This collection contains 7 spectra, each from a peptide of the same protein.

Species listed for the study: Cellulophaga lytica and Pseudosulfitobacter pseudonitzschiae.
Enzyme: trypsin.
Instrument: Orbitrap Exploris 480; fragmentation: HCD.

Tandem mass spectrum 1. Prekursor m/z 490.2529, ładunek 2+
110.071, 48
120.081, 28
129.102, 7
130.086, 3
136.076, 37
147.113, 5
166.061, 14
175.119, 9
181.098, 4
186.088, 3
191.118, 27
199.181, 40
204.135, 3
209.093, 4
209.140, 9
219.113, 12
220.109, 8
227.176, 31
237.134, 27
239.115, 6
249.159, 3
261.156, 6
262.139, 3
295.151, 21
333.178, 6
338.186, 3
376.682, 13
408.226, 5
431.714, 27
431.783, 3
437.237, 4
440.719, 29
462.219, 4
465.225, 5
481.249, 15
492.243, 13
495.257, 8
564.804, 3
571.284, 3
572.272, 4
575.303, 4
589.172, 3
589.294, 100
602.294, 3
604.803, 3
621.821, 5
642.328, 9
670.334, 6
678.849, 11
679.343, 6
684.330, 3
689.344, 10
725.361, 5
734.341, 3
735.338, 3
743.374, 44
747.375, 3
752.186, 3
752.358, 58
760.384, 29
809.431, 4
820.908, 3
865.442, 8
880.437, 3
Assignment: VHTFSFGGK
ID confidence: confident
Matched peaks: y1+ at 147.11, y2+ at 204.14, y3+ at 261.16, y4+ at 408.23, y5+ at 495.26, y6+ at 642.33, y7+ at 743.37, y8+ at 880.44, y8++ at 440.72, b2+ at 237.13, b3+ at 338.19, y1-H2O+ at 129.10, y1-NH3+ at 130.09, y7-H2O+ at 725.36, y8-H2O++ at 431.71, a2+ at 209.14, p-H2O++ at 481.25, imm(H) at 110.07, imm(F) at 120.08

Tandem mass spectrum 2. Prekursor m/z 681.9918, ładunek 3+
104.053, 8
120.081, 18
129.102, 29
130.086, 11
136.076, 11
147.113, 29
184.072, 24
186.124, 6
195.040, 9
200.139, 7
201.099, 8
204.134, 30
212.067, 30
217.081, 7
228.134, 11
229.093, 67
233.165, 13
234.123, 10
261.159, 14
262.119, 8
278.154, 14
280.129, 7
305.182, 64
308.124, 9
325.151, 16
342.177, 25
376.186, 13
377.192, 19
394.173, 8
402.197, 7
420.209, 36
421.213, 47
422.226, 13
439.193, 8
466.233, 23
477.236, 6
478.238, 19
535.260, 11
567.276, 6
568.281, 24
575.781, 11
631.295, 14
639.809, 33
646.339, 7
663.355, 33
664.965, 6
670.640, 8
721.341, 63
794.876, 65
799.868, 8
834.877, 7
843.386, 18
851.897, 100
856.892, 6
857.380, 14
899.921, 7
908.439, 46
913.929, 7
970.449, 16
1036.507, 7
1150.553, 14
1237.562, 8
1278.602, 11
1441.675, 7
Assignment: NNLNFYQNGERIDSTMK
ID confidence: confident
Matched peaks: y1+ at 147.11, y2+ at 278.15, y4+ at 466.23, y9+ at 1036.51, y10+ at 1150.55, y10++ at 575.78, y11+ at 1278.60, y11++ at 639.81, y12+ at 1441.68, y12++ at 721.34, y13++ at 794.88, y14++ at 851.90, y15++ at 908.44, b2+ at 229.09, b3+ at 342.18, y1-H2O+ at 129.10, y1-NH3+ at 130.09, y11-NH3++ at 631.30, y14-NH3++ at 843.39, y15-NH3++ at 899.92, b2-NH3+ at 212.07, b3-NH3+ at 325.15, b4-NH3+ at 439.19, a2+ at 201.10, internal NL-CO at 200.14, internal NL at 228.13, internal NF-CO at 234.12, internal NF at 262.12, imm(M) at 104.05, imm(F) at 120.08, imm(Y) at 136.08

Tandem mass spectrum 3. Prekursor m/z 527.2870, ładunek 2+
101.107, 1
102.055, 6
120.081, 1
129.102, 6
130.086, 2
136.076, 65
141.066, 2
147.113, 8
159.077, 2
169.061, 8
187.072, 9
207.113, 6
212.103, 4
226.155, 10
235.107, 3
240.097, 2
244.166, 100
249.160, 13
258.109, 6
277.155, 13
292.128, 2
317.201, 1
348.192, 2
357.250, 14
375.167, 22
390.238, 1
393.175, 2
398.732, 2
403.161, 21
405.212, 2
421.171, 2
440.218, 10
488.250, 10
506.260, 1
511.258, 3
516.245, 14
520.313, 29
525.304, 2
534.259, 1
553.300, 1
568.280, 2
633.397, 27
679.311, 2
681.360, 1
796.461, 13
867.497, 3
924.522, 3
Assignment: EGAYIYIPK
ID confidence: confident
Matched peaks: y1+ at 147.11, y2+ at 244.17, y3+ at 357.25, y4+ at 520.31, y5+ at 633.40, y5++ at 317.20, y6+ at 796.46, y6++ at 398.73, y7+ at 867.50, y8+ at 924.52, b2+ at 187.07, b3+ at 258.11, b4+ at 421.17, b5+ at 534.26, y1-H2O+ at 129.10, y1-NH3+ at 130.09, y2-H2O+ at 226.16, b2-H2O+ at 169.06, b3-H2O+ at 240.10, b4-H2O+ at 403.16, b5-H2O+ at 516.25, b6-H2O+ at 679.31, a1+ at 102.06, a2+ at 159.08, a4+ at 393.18, a5+ at 506.26, internal AY-CO at 207.11, internal AY at 235.11, internal YI-CO at 249.16, internal YI at 277.16, internal GAY at 292.13, internal AYI at 348.19, internal IYI at 390.24, internal GAYI at 405.21, internal YIY at 440.22, internal AYIY at 511.26, internal YIYI at 553.30, imm(K) at 101.11, imm(Y) at 136.08

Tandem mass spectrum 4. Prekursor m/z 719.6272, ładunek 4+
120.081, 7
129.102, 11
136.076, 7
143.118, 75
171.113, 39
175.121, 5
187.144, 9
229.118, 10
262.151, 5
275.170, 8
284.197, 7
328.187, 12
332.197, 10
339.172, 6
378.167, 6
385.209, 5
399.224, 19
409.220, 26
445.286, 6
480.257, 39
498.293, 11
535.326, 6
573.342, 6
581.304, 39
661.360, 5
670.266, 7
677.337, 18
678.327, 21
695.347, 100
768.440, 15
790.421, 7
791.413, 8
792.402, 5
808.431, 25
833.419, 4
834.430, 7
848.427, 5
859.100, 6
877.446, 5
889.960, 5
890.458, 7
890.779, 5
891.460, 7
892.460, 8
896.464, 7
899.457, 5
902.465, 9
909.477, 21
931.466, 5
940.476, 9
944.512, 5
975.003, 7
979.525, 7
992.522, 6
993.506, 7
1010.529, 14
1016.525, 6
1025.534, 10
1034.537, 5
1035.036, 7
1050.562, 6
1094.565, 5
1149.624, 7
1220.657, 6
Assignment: AVIDVYFNKVASKDDSLTTLNTAFSR
ID confidence: confident
Matched peaks: y1+ at 175.12, y2+ at 262.15, y3+ at 409.22, y4+ at 480.26, y5+ at 581.30, y6+ at 695.35, y8+ at 909.48, y9+ at 1010.53, y24+++ at 902.47, b2+ at 171.11, b3+ at 284.20, b4+ at 399.22, b5+ at 498.29, b6+ at 661.36, b7+ at 808.43, b9+ at 1050.56, b10+ at 1149.62, b11+ at 1220.66, b19++ at 1034.54, y6-H2O+ at 677.34, y6-NH3+ at 678.33, y6-H2O++ at 339.17, y7-NH3+ at 791.41, y8-H2O+ at 891.46, y8-NH3+ at 892.46, y9-H2O+ at 992.52, y9-NH3+ at 993.51, b7-H2O+ at 790.42, b18-H2O++ at 975.00, b19-H2O++ at 1025.53, a2+ at 143.12, internal ID at 229.12, internal VID at 328.19, internal DVY at 378.17, imm(F) at 120.08, imm(Y) at 136.08, b19++ iso1 at 1035.04

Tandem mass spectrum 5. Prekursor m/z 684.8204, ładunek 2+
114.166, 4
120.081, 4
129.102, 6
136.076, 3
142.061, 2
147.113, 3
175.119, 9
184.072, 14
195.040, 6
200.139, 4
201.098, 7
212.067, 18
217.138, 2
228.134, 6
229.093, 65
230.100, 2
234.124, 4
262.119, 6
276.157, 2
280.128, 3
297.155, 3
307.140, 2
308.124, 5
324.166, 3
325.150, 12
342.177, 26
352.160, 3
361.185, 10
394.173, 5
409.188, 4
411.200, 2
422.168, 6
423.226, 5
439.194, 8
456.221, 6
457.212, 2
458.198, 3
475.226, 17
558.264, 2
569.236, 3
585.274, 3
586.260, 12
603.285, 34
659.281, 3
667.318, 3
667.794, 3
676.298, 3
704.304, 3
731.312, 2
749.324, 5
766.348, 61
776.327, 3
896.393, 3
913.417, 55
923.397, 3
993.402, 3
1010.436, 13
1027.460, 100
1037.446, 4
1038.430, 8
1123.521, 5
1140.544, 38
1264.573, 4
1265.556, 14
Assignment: NNLNFYQNGER
ID confidence: confident
Matched peaks: y1+ at 175.12, y3+ at 361.19, y4+ at 475.23, y7+ at 913.42, y7++ at 457.21, y8+ at 1027.46, y9+ at 1140.54, b2+ at 229.09, b3+ at 342.18, b4+ at 456.22, b5+ at 603.29, b6+ at 766.35, y4-NH3+ at 458.20, y7-NH3+ at 896.39, y8-NH3+ at 1010.44, y9-NH3+ at 1123.52, b2-NH3+ at 212.07, b3-H2O+ at 324.17, b3-NH3+ at 325.15, b4-NH3+ at 439.19, b5-H2O+ at 585.27, b5-NH3+ at 586.26, b6-NH3+ at 749.32, a2+ at 201.10, internal NL-CO at 200.14, internal NL at 228.13, internal NF-CO at 234.12, internal NF at 262.12, imm(F) at 120.08, imm(Y) at 136.08

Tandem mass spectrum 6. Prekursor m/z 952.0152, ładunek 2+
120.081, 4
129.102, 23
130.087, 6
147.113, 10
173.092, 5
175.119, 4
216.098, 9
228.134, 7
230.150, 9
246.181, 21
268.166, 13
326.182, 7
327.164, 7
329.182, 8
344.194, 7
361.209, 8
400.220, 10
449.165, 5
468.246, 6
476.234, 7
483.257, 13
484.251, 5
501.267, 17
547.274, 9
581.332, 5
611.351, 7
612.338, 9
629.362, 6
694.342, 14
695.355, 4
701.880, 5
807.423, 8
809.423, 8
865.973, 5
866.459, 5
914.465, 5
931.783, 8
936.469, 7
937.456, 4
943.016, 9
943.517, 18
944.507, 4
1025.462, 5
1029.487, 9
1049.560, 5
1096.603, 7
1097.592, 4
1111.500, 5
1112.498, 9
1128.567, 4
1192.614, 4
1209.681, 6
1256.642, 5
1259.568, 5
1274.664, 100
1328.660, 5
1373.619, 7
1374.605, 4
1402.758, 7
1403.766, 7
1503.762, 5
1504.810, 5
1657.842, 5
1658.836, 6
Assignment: ATINTKPQLEIFADDVK
ID confidence: confident
Matched peaks: y1+ at 147.11, y2+ at 246.18, y3+ at 361.21, y4+ at 476.23, y5+ at 547.27, y6+ at 694.34, y7+ at 807.42, y8+ at 936.47, y9+ at 1049.56, y11+ at 1274.66, y12+ at 1402.76, y12++ at 701.88, y14++ at 809.42, y15++ at 865.97, b2+ at 173.09, b4+ at 400.22, b5+ at 501.27, b6+ at 629.36, b10+ at 1096.60, b11+ at 1209.68, b15+ at 1657.84, y1-H2O+ at 129.10, y1-NH3+ at 130.09, y11-H2O+ at 1256.64, b3-H2O+ at 268.17, b5-H2O+ at 483.26, b6-H2O+ at 611.35, b6-NH3+ at 612.34, p-H2O++ at 943.02, internal NT at 216.10, internal IN at 228.13, internal TK at 230.15, internal NTK-H2O at 326.18, internal TIN at 329.18, internal NTK at 344.19, internal FADD at 449.17, internal PQLE at 468.25, internal PQLEI at 581.33, imm(F) at 120.08, p-H2O++ iso1 at 943.52, y12+ iso1 at 1403.77, b15+ iso1 at 1658.84

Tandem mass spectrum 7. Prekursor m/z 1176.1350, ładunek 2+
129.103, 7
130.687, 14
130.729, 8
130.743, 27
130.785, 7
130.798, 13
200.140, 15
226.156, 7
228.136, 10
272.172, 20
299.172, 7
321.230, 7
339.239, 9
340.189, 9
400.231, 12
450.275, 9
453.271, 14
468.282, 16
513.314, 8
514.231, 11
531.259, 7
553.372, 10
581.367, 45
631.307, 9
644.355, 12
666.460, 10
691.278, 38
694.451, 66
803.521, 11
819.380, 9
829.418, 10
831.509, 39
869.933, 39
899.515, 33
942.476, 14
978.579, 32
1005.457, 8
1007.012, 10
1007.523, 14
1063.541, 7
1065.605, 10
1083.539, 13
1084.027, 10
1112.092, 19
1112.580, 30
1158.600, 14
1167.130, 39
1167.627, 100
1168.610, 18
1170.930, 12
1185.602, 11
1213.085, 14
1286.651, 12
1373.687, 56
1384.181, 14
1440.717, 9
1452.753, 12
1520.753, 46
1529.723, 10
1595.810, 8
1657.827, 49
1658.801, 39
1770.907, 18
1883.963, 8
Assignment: KPIEIIHFSTGNDAALMLQPR
ID confidence: confident
Matched peaks: y2+ at 272.17, y3+ at 400.23, y4+ at 513.31, y5+ at 644.36, y8+ at 899.52, y11+ at 1185.60, y12+ at 1286.65, y13+ at 1373.69, y14+ at 1520.75, y15+ at 1657.83, y15++ at 829.42, y16+ at 1770.91, y17+ at 1883.96, y18++ at 1007.01, y20++ at 1112.09, b2+ at 226.16, b3+ at 339.24, b4+ at 468.28, b5+ at 581.37, b6+ at 694.45, b7+ at 831.51, b8+ at 978.58, b9+ at 1065.61, b13+ at 1452.75, b3-H2O+ at 321.23, b4-H2O+ at 450.28, a5+ at 553.37, a6+ at 666.46, p-H2O++ at 1167.13, p-NH3++ at 1167.63, internal PIE at 340.19, internal PIEI at 453.27

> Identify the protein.
FeS assembly protein SufD (Celly_1515, F0R9K7, Cellulophaga lytica).

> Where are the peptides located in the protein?
AVIDVYFNKVASKDDSLTTLNTAFSR (141-166), EGAYIYIPK (167-175), KPIEIIHFSTGNDAALMLQPR (181-201), VHTFSFGGK (272-280), NNLNFYQNGER (284-294), NNLNFYQNGERIDSTMK (284-300), ATINTKPQLEIFADDVK (370-386).

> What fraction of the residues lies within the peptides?
Covered: 99 of 455 residues = 22%.